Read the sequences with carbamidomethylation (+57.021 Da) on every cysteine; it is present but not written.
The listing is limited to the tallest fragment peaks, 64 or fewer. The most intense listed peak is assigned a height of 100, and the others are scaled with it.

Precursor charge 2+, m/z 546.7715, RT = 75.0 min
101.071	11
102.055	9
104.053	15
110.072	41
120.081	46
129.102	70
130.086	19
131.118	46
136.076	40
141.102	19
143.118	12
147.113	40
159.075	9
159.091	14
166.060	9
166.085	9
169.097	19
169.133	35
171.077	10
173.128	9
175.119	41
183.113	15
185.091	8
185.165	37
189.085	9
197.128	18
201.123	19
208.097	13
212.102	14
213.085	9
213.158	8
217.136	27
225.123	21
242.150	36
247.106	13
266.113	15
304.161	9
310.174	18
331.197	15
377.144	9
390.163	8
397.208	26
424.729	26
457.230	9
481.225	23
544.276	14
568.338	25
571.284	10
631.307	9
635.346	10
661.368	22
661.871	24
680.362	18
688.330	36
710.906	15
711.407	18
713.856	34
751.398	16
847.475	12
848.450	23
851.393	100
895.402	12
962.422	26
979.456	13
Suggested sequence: IQYGSFSYK [almost certain]
Mods: none
Molecular formula: C52H73N11O15
Monoisotopic mass: 1091.5288 Da
Error: -0.3 ppm
Protein match: Inositol oxygenase (Miox, Q9QXN5)
Order taken from the database: none
Ion assignments:
147.11,y1+
310.17,y2+
397.21,y3+
544.28,y4+
631.31,y5+
688.33,y6+
851.39,y7+
979.46,y8+
242.15,b2+
129.10,y1-H2O+
130.09,y1-NH3+
962.42,y8-NH3+
481.23,y8-H2O++
225.12,b2-NH3+
101.07,Imm-Q
120.08,Imm-F
136.08,Imm-Y

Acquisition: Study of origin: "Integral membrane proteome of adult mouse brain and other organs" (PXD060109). Sampled organism(s): Mus musculus. Sample details: genotype: wild type; material: kidney; extract: integral membrane fraction (carbonate-extracted); time: adult. The protease used was trypsin.